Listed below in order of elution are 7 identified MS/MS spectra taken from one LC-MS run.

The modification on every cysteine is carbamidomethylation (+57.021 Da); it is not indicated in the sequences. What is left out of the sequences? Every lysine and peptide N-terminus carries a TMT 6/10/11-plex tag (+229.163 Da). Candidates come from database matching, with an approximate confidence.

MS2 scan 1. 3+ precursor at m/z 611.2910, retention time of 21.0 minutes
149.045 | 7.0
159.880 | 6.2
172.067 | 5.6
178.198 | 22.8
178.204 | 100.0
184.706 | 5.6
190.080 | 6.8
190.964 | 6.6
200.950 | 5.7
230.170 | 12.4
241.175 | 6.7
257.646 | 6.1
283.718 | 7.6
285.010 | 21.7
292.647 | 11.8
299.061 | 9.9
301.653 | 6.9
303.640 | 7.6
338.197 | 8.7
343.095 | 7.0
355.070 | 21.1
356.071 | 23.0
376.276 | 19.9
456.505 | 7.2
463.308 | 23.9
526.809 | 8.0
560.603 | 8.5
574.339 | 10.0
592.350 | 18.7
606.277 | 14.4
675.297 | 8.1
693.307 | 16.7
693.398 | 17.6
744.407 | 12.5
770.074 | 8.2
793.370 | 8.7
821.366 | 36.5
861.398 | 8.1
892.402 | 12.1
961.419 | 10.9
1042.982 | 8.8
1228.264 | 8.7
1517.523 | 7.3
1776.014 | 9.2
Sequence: SECSQASCTESK, probability 99%
Molecular formula: C66[13C]8H124N18[15N]2O29S2
Order not shown by the fragments: S1-C3, S7-C8
Peak annotations: y1 = 376.28; y2 = 463.31; y3 = 592.35; y4 = 693.40; b3 = 606.28; b4 = 693.31; b5 = 821.37; b6 = 892.40; y3-H2O = 574.34; y4-H2O²⁺ = 338.20; b4-H2O = 675.30; b7-H2O = 961.42; a5 = 793.37; whole tag = 230.17

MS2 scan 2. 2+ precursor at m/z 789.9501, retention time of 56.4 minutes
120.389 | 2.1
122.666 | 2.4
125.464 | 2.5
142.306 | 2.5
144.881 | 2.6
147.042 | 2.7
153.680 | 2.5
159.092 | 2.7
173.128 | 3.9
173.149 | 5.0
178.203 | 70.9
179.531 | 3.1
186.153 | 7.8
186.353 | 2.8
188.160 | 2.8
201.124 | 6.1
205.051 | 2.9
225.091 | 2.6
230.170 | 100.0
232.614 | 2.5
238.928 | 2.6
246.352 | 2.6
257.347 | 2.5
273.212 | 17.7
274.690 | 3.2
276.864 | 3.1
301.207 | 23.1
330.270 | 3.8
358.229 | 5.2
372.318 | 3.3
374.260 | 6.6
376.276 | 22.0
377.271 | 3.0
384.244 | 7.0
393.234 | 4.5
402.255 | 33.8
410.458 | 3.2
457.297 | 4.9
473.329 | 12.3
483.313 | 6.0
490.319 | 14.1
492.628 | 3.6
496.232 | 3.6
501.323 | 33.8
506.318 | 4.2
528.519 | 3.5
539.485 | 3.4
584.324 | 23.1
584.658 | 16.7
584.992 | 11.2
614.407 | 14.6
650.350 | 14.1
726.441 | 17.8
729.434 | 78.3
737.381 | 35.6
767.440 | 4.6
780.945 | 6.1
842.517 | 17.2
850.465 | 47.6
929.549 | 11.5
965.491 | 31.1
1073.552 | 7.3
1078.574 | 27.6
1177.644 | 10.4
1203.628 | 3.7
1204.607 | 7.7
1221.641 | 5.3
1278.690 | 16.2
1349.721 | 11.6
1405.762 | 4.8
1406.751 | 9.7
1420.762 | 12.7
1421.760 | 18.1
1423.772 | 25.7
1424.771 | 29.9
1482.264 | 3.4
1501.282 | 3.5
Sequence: ATVLDLSCNK, probability 99%
Molecular formula: C62[13C]8H121N15[15N]2O21S
Order not shown by the fragments: none
Peak annotations: y1 = 376.28; y2 = 490.32; y3 = 650.35; y4 = 737.38; y5 = 850.47; y6 = 965.49; y7 = 1078.57; y8 = 1177.64; y9 = 1278.69; b1 = 301.21; b2 = 402.26; b3 = 501.32; b4 = 614.41; b5 = 729.43; b6 = 842.52; b7 = 929.55; b9 = 1203.63; b2-H2O = 384.24; b3-H2O = 483.31; a1 = 273.21; a2 = 374.26; a3 = 473.33; precursor-H2O²⁺ = 780.95; int(TV-CO) = 173.13; int(TV) = 201.12; whole tag = 230.17

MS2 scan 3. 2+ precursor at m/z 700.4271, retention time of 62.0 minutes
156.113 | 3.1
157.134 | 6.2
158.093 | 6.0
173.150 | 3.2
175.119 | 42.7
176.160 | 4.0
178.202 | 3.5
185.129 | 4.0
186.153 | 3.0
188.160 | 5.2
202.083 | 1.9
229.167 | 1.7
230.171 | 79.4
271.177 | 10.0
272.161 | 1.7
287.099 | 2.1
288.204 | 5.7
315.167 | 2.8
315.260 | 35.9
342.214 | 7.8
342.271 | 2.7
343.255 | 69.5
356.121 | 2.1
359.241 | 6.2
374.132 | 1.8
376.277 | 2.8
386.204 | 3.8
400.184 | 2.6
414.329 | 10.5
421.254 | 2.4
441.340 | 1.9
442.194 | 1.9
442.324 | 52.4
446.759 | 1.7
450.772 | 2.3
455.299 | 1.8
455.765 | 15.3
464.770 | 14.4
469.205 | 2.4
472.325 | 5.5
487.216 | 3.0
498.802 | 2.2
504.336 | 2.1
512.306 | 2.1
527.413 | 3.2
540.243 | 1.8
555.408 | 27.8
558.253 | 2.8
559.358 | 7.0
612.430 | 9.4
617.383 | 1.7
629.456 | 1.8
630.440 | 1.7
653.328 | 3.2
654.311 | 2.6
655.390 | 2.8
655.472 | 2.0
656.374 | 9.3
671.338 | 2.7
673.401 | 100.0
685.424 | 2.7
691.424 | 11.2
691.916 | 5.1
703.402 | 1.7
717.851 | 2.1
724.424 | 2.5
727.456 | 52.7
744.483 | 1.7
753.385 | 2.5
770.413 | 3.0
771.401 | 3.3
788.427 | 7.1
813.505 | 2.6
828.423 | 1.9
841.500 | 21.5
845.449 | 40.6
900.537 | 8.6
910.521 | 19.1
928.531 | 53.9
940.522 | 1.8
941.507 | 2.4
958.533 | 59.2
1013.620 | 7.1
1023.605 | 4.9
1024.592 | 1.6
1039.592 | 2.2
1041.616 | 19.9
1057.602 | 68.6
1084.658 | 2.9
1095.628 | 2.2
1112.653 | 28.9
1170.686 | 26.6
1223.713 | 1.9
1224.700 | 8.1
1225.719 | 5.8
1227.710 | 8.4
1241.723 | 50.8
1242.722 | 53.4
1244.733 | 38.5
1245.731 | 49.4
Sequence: LVLGDNSLAIR, probability 99%
Molecular formula: C59[13C]4H111N16[15N]O18
Order not shown by the fragments: none
Peak annotations: y1 = 175.12; y2 = 288.20; y3 = 359.24; y4 = 472.33; y5 = 559.36; y6 = 673.40; y7 = 788.43; y8 = 845.45; y9 = 958.53; y10 = 1057.60; b1 = 343.26; b2 = 442.32; b3 = 555.41; b4 = 612.43; b5 = 727.46; b6 = 841.50; b7 = 928.53; b8 = 1041.62; b9 = 1112.65; y1-NH3 = 158.09; y2-NH3 = 271.18; y3-NH3 = 342.21; y4-NH3 = 455.30; y6-H2O = 655.39; y6-NH3 = 656.37; y7-H2O = 770.41; y7-NH3 = 771.40; y7-NH3²⁺ = 386.20; y8-NH3 = 828.42; y9-H2O = 940.52; y9-NH3 = 941.51; y10-H2O = 1039.59; b7-H2O = 910.52; b8-H2O = 1023.61; b8-NH3 = 1024.59; b9-NH3 = 1095.63; a1 = 315.26; a2 = 414.33; a3 = 527.41; a6 = 813.51; a7 = 900.54; a8 = 1013.62; a9 = 1084.66; precursor-H2O²⁺ = 691.42; precursor-NH3²⁺ = 691.92; int(LA-CO) = 157.13; int(LA) = 185.13; int(NS) = 202.08; int(SLA) = 272.16; int(GDN) = 287.10; int(NSL) = 315.17; int(GDNS) = 374.13; int(LGDN) = 400.18; whole tag = 230.17

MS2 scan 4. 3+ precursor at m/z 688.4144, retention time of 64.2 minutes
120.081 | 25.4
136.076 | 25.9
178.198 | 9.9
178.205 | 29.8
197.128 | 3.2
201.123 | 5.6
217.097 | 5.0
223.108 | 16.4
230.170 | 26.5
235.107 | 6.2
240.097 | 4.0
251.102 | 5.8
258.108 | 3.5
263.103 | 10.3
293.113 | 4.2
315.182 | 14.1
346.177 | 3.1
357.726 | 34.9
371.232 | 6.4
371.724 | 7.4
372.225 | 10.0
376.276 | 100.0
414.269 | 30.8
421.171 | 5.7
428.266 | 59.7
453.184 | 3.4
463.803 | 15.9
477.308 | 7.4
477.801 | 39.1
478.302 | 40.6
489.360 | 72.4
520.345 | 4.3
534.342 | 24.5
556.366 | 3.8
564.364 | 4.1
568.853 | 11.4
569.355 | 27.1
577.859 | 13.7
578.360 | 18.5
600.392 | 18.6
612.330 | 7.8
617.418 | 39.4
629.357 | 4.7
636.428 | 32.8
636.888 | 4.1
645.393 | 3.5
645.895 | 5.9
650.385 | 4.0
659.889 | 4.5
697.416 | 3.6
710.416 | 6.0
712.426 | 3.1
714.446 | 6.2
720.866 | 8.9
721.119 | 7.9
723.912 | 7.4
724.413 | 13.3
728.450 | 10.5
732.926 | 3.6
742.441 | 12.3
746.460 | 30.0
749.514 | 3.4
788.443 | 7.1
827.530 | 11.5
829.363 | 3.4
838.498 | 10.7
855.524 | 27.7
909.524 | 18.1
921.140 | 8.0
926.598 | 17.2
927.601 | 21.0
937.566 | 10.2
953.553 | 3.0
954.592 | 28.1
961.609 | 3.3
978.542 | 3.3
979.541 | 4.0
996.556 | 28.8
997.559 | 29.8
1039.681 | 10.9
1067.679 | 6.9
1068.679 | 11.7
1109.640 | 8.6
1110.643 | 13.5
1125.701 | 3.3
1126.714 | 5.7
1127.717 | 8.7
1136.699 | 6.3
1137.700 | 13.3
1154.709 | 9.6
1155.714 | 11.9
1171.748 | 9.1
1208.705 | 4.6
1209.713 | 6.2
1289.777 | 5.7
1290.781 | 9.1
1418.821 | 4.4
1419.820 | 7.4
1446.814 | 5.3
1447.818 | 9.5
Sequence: RENILVLSYEQLK, probability 99%
Molecular formula: C88[13C]8H161N21[15N]2O26
Order not shown by the fragments: R1-N3
Peak annotations: y1 = 376.28; y2 = 489.36; y3 = 617.42; y4 = 746.46; y5 = 909.52; y6 = 996.56; y7 = 1109.64; y8 = 1208.71; b3 = 629.36; b3²⁺ = 315.18; b4 = 742.44; b4²⁺ = 371.72; b5 = 855.52; b5²⁺ = 428.27; b6 = 954.59; b6²⁺ = 477.80; b7 = 1067.68; b7²⁺ = 534.34; b8 = 1154.71; b8²⁺ = 577.86; b10 = 1446.81; b10²⁺ = 723.91; y3-NH3 = 600.39; y4-H2O = 728.45; y6-H2O = 978.54; b3-NH3 = 612.33; b5-NH3 = 838.50; b6-NH3 = 937.57; b8-H2O = 1136.70; b8-H2O²⁺ = 568.85; b9-H2O²⁺ = 650.39; a4 = 714.45; a5 = 827.53; a6 = 926.60; a7 = 1039.68; a8 = 1126.71; a10 = 1418.82; int(LS) = 201.12; int(SY-CO) = 223.11; int(EQ-H2O) = 240.10; int(SY) = 251.10; int(EQ) = 258.11; int(YE) = 293.11; int(YEQ) = 421.17; imm(Y) = 136.08; whole tag = 230.17; b6²⁺ iso1 = 478.30; b8²⁺ iso1 = 578.36; y6-H2O iso1 = 979.54; y6 iso1 = 997.56; b8 iso1 = 1155.71; y8 iso1 = 1209.71; a10 iso1 = 1419.82

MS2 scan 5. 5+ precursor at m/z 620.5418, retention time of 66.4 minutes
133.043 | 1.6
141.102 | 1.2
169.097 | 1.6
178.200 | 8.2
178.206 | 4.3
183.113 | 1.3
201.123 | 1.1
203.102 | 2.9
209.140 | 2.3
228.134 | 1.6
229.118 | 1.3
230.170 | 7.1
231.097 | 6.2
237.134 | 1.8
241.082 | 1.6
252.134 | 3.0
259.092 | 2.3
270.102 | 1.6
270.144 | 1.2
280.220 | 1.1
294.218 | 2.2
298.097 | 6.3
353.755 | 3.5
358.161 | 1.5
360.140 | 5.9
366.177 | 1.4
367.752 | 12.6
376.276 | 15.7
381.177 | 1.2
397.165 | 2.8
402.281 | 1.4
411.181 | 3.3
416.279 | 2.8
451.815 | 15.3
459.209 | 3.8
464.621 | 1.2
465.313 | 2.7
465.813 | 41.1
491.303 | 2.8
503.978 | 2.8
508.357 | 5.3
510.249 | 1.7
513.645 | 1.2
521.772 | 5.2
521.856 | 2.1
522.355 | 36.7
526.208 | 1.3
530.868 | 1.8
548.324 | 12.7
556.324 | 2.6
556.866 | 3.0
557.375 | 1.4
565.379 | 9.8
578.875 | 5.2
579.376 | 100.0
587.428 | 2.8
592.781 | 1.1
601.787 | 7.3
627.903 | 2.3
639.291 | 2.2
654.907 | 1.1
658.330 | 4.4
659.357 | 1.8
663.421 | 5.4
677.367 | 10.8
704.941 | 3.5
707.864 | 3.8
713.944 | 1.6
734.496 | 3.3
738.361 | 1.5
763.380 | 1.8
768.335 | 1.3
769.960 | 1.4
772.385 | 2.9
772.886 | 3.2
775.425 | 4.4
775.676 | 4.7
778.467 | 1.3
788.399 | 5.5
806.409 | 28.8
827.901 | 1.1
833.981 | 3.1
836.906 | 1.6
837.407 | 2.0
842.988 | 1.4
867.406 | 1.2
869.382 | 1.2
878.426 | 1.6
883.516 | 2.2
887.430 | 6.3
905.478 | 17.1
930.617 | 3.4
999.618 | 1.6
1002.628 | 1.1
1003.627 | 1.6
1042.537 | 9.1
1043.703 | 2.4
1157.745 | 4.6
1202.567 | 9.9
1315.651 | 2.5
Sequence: KFPVLNPATEEVICHVEEGDK, probability 99%
Molecular formula: C130[13C]12H227N30[15N]3O41S
Order not shown by the fragments: none
Peak annotations: y1 = 376.28; y2 = 491.30; y3 = 548.32; y4 = 677.37; y5 = 806.41; y6 = 905.48; y7 = 1042.54; y7²⁺ = 521.77; y8 = 1202.57; y8²⁺ = 601.79; y9 = 1315.65; y9²⁺ = 658.33; y10²⁺ = 707.86; y11²⁺ = 772.39; y12²⁺ = 836.91; y13²⁺ = 887.43; b1 = 587.43; b1²⁺ = 294.22; b2 = 734.50; b2²⁺ = 367.75; b3²⁺ = 416.28; b4 = 930.62; b4²⁺ = 465.81; b5 = 1043.70; b5²⁺ = 522.36; b6 = 1157.75; b6²⁺ = 579.38; b7²⁺ = 627.90; b8²⁺ = 663.42; b9²⁺ = 713.94; b10²⁺ = 778.47; b11²⁺ = 842.99; y4-H2O = 659.36; y5-H2O = 788.40; y8-H2O²⁺ = 592.78; y11-H2O²⁺ = 763.38; y12-H2O²⁺ = 827.90; y13-H2O²⁺ = 878.43; b8-NH3²⁺ = 654.91; b9-H2O²⁺ = 704.94; b10-NH3²⁺ = 769.96; b11-H2O²⁺ = 833.98; b12-H2O²⁺ = 883.52; precursor⁴⁺ = 775.43; int(PA-CO) = 141.10; int(PA) = 169.10; int(EV-CO) = 201.12; int(TE-CO) = 203.10; int(HV-CO) = 209.14; int(LN) = 228.13; int(EV) = 229.12; int(TE) = 231.10; int(HV) = 237.13; int(EE-H2O) = 241.08; int(PAT-H2O) = 252.13; int(EE) = 259.09; int(CH-CO) = 270.10; int(PAT) = 270.14; int(CH) = 298.10; int(EEV) = 358.16; int(TEE) = 360.14; int(HVE) = 366.18; int(CHV) = 397.17; int(ICH) = 411.18; int(TEEV) = 459.21; int(VICH) = 510.25; int(CHVE) = 526.21; imm(C(cam)) = 133.04; whole tag = 230.17; y11²⁺ iso1 = 772.89; precursor⁴⁺ iso1 = 775.68; y12²⁺ iso1 = 837.41

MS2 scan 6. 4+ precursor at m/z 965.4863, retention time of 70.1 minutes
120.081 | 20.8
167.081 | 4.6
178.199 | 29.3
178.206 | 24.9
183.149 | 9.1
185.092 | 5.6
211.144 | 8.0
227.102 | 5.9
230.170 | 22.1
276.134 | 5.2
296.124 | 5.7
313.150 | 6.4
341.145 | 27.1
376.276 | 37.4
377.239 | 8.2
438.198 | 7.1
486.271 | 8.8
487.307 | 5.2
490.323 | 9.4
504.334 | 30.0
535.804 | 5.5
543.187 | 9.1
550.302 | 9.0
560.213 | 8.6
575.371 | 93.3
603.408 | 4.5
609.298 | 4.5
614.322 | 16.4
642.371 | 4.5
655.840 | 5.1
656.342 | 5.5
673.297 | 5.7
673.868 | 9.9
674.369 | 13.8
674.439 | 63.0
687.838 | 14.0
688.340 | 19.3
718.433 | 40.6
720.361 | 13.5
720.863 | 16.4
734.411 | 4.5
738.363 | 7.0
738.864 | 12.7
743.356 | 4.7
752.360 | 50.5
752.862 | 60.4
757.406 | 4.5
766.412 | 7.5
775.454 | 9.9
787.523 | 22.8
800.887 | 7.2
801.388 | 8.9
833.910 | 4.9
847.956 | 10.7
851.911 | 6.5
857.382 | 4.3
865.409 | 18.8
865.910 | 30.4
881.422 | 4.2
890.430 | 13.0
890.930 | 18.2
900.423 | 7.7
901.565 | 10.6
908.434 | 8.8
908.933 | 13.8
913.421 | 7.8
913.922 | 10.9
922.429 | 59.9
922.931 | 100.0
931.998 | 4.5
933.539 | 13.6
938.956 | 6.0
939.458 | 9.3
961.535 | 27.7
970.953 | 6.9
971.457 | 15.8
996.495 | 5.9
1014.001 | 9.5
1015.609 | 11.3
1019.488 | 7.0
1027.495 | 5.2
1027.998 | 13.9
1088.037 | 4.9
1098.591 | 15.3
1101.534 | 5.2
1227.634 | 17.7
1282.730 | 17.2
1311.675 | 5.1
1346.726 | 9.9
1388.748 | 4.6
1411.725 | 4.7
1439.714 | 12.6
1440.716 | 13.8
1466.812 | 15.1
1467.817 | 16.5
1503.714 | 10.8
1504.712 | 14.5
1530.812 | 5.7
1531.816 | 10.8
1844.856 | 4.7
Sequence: FILDGWHEM[Oxidation]EPENPLFQPSPSM[Oxidation]NNLVAQK, probability 99%
Molecular formula: C168[13C]8H266N40[15N]2O51S2
Order not shown by the fragments: F16-Q17, P18-S19, P20-M22
Peak annotations: y1 = 376.28; y2 = 504.33; y3 = 575.37; y4 = 674.44; y5 = 787.52; y6 = 901.57; y7 = 1015.61; y10 = 1346.73; y10²⁺ = 673.87; y12 = 1530.81; b1 = 377.24; b2 = 490.32; b3 = 603.41; b4 = 718.43; b5 = 775.45; b6 = 961.54; b7 = 1098.59; b8 = 1227.63; b8²⁺ = 614.32; b9²⁺ = 687.84; b10 = 1503.71; b10²⁺ = 752.36; b11²⁺ = 800.89; b12²⁺ = 865.41; b13²⁺ = 922.43; b14²⁺ = 970.95; b15²⁺ = 1027.50; y2-NH3 = 487.31; y10-CH4SO = 1282.73; y12-CH4SO = 1466.81; b10-CH4SO = 1439.71; b10-H2O²⁺ = 743.36; b13-H2O²⁺ = 913.42; b13-NH3²⁺ = 913.92; a6 = 933.54; int(PS-H2O) = 167.08; int(PL-CO) = 183.15; int(PS) = 185.09; int(PL) = 211.14; int(EP) = 227.10; int(FQ) = 276.13; int(QPS) = 313.15; int(PEN) = 341.15; int(PENP) = 438.20; int(PLFQ) = 486.27; int(HEM[Oxidation]E) = 543.19; int(PSM[Oxidation]NN) = 560.21; int(PSM[Oxidation]NNL) = 673.30; imm(F) = 120.08; whole tag = 230.17; y10²⁺ iso1 = 674.37; b9²⁺ iso1 = 688.34; b10²⁺ iso1 = 752.86; b11²⁺ iso1 = 801.39; b12²⁺ iso1 = 865.91; b13²⁺ iso1 = 922.93; b14²⁺ iso1 = 971.46; b10-CH4SO iso1 = 1440.72; y12-CH4SO iso1 = 1467.82; b10 iso1 = 1504.71

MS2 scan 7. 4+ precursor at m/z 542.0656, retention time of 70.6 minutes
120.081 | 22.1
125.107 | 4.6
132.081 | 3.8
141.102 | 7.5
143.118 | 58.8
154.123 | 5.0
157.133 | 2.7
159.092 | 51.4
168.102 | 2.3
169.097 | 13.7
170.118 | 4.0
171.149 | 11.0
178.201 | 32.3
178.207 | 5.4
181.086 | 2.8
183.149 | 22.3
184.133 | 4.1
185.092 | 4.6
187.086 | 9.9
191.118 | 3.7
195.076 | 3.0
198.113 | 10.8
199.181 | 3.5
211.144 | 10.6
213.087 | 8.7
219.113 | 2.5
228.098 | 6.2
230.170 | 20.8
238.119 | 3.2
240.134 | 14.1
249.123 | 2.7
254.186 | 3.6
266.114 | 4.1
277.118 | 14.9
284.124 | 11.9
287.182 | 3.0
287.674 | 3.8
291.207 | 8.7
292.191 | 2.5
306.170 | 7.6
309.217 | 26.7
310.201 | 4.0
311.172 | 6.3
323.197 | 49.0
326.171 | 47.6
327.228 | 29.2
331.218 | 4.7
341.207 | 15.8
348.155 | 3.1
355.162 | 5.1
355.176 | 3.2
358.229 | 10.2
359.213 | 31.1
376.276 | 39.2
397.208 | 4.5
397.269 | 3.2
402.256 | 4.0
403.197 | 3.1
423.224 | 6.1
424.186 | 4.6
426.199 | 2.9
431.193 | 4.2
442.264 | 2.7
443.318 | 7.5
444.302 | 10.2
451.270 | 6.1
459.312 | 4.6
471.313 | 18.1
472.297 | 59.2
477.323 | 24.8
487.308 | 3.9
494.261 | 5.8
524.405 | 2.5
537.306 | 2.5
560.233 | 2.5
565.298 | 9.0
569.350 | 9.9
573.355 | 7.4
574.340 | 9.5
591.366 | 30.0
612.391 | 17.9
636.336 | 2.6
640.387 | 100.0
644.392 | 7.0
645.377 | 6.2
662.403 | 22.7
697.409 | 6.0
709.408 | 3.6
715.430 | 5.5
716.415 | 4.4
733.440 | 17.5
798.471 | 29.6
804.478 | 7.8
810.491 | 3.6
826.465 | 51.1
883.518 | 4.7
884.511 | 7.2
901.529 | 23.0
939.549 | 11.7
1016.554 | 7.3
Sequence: EIPAWIPLDPAAANTK, probability 99%
Molecular formula: C95[13C]8H163N21[15N]2O27
Order not shown by the fragments: P7-L8
Peak annotations: y1 = 376.28; y2 = 477.32; y3 = 591.37; y4 = 662.40; y5 = 733.44; y6 = 804.48; y7 = 901.53; y7²⁺ = 451.27; y8 = 1016.55; b1 = 359.21; b2 = 472.30; b3 = 569.35; b4 = 640.39; b5 = 826.47; b6 = 939.55; y2-H2O = 459.31; y3-H2O = 573.36; y3-NH3 = 574.34; y3-H2O²⁺ = 287.18; y3-NH3²⁺ = 287.67; y4-H2O = 644.39; y4-NH3 = 645.38; y5-H2O = 715.43; y5-NH3 = 716.42; y7-H2O = 883.52; y7-NH3 = 884.51; y7-H2O²⁺ = 442.26; a1 = 331.22; a2 = 444.30; a4 = 612.39; a5 = 798.47; int(PA-CO) = 141.10; int(PA) = 169.10; int(IP-CO) = 183.15; int(DP-CO) = 185.09; int(IP) = 211.14; int(DP) = 213.09; int(PAA) = 240.13; int(DPA) = 284.12; int(PAAA) = 311.17; int(PLD) = 326.17; int(DPAA) = 355.16; int(PAW) = 355.18; int(LDPA) = 397.21; int(PLDP) = 423.22; int(PLDPA) = 494.26; int(PLDPAA) = 565.30; imm(W) = 159.09; whole tag = 230.17

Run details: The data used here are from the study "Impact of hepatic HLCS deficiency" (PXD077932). Organism: Mus musculus. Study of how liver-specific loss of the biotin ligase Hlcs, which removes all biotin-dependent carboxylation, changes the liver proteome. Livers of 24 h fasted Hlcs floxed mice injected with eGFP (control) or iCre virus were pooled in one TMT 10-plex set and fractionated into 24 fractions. Cleaved with trypsin. Mass spectrometer: Orbitrap Fusion Lumos. Fragmentation method: HCD.